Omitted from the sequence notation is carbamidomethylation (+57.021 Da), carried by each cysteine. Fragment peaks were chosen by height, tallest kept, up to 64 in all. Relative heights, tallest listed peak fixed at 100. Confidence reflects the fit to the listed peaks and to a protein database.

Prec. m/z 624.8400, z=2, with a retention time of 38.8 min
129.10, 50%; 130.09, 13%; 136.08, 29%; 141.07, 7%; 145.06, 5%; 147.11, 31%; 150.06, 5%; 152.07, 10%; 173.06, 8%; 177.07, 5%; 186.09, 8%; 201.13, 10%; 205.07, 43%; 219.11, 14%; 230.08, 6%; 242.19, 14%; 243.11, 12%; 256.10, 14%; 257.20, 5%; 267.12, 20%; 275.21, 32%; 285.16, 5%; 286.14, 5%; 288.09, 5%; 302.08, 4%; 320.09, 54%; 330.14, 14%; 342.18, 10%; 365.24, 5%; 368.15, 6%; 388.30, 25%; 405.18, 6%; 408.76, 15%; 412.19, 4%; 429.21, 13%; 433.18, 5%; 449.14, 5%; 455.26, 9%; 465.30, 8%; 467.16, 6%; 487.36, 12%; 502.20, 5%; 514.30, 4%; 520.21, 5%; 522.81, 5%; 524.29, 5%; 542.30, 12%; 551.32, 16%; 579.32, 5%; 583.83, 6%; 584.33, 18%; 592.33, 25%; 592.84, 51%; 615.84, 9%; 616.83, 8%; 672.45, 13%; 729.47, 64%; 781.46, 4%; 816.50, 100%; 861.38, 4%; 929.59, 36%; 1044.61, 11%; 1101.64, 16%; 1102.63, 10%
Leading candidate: M[Oxidation]GDLSGGQVLKK - near certain
Modifications: oxidation on M1; Bonds covered: 10 of 11; From protein: Heme oxygenase 2 (HMOX2, P30519); Position in protein: 158-169; Organism: Homo sapiens; Residues the ladder does not order: G7-Q8
Interpreted peaks: y1-18 at 129.10 | y1-17 at 130.09 | b2-64 at 141.07 | int. SG at 145.06 | y1 at 147.11 | int. GD at 173.06 | a2 at 177.07 | int. GQ at 186.09 | int. LS at 201.13 | b2 at 205.07 | int. LK at 242.19 | int. GGQ at 243.11 | b3-64 at 256.10 | y2-18 at 257.20 | y2 at 275.21 | int. GQV at 285.16 | int. GDL at 286.14 | b3-18 at 302.08 | b3 at 320.09 | int. SGGQ at 330.14 | int. GGQV at 342.18 | y7^2 at 365.24 | y3 at 388.30 | a4 at 405.18 | y8^2 at 408.76 | b4 at 433.18 | y9^2 at 465.30 | y4 at 487.36 | b5-18 at 502.20 | y10-17^2 at 514.30 | b5 at 520.21 | y10^2 at 522.81 | y11^2 at 551.32 | precursor-64^2 at 592.84 | precursor-18^2 at 615.84 | y6 at 672.45 | y7 at 729.47 | y8 at 816.50 | b9 at 861.38 | y9 at 929.59 | y10 at 1044.61 | y11 at 1101.64

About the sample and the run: Taxon: Homo sapiens. Fragmentation was done with HCD.